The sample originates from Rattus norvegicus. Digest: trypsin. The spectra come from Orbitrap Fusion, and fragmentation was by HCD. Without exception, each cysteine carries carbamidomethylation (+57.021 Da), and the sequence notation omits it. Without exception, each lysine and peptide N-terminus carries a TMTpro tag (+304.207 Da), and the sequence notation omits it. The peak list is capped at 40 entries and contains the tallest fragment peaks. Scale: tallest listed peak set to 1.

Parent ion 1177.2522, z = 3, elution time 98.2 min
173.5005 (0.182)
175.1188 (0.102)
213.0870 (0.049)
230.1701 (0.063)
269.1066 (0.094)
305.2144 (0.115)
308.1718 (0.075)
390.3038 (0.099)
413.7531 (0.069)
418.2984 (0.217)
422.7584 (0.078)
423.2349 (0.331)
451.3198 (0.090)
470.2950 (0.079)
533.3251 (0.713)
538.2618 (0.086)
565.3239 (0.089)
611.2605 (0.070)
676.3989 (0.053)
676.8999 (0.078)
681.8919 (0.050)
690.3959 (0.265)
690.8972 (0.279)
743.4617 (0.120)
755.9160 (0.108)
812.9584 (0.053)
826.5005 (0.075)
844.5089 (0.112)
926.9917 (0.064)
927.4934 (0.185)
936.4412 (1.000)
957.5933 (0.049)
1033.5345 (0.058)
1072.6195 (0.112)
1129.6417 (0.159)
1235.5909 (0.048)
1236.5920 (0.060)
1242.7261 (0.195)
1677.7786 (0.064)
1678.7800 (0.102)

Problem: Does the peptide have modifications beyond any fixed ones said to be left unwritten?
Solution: No, nothing to report.

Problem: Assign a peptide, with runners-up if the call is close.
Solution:
1. IDPLTLDGLHMLNDPDMVLADPATEDTFR | firm, 99%

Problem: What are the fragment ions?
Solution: 175.1188 y1+, 213.0870 int(DP), 269.1066 int(HM), 305.2144 tag ion, 308.1718 int(GLH), 390.3038 a1+, 418.2984 b1+, 423.2349 y3+, 533.3251 b2+, 538.2618 y4+, 690.3959 b10++, 690.8972 b10++ iso1, 743.4617 b4+, 755.9160 b11++, 826.5005 b5-H2O+, 844.5089 b5+, 926.9917 b14++, 936.4412 y8+, 957.5933 b6+, 1072.6195 b7+, 1129.6417 b8+, 1235.5909 y11+, 1236.5920 y11+ iso1, 1242.7261 b9+, 1677.7786 y15+, 1678.7800 y15+ iso1

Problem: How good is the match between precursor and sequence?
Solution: The deviation from the calculated m/z of 1177.2553 is -2.6 ppm.

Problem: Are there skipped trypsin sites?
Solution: None present.